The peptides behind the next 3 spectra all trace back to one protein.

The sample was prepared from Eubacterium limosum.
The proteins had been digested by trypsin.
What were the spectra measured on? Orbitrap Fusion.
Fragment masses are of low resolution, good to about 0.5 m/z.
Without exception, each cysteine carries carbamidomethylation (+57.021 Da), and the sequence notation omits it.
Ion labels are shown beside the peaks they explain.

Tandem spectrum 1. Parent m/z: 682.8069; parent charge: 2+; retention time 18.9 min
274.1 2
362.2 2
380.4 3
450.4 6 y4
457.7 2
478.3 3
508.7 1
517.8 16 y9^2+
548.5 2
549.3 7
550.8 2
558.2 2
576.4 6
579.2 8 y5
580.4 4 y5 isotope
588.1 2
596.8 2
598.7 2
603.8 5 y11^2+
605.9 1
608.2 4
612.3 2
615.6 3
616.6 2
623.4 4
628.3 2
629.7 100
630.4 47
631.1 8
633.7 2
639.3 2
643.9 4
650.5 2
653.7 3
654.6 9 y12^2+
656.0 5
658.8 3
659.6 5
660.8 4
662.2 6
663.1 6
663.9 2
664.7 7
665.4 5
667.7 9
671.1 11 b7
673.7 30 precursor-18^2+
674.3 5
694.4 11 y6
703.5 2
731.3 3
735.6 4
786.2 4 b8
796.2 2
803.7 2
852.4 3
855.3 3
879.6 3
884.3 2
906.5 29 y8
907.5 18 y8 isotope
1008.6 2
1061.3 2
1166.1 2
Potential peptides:
* GTGDKPDDEFGAR (almost certain)

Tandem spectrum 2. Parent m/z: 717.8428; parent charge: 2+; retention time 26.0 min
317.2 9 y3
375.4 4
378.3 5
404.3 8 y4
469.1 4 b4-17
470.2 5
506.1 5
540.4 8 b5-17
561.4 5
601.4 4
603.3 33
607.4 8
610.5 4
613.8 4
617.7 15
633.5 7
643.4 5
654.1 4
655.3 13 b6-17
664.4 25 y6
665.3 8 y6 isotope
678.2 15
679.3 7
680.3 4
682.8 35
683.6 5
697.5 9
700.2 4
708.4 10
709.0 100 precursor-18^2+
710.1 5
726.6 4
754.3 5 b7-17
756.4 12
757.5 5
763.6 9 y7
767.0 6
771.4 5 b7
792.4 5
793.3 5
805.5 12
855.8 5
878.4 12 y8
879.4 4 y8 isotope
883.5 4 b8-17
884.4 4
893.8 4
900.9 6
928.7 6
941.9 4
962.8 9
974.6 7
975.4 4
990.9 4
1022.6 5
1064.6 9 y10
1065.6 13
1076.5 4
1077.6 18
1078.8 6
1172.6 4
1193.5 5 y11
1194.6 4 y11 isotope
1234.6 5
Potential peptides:
* QIEDADVEMSGLK (almost certain)

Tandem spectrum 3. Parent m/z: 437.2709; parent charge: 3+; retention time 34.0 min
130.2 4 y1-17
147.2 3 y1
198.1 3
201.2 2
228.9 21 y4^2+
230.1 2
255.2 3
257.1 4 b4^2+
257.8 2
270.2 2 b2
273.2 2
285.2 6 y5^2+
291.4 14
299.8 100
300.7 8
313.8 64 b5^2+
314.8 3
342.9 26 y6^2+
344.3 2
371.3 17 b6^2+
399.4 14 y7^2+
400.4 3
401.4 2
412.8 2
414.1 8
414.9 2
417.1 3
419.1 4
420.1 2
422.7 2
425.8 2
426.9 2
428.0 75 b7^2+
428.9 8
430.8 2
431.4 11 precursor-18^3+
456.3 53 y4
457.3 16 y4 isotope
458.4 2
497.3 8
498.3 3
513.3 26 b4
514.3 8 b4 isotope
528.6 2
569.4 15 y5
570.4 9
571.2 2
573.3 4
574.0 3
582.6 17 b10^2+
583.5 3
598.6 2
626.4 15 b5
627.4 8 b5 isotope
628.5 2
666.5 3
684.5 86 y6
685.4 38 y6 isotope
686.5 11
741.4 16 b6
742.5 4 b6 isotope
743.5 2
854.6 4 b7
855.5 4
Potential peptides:
* RLGWLDIPVLK (almost certain)

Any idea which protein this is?
Adenylosuccinate synthetase (purA, A0AAC9QTB4).

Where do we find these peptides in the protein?
QIEDADVEMSGLK (85-97), GTGDKPDDEFGAR (287-299), RLGWLDIPVLK (305-315).

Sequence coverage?
The protein has 421 residues and they cover 37 of them (9%).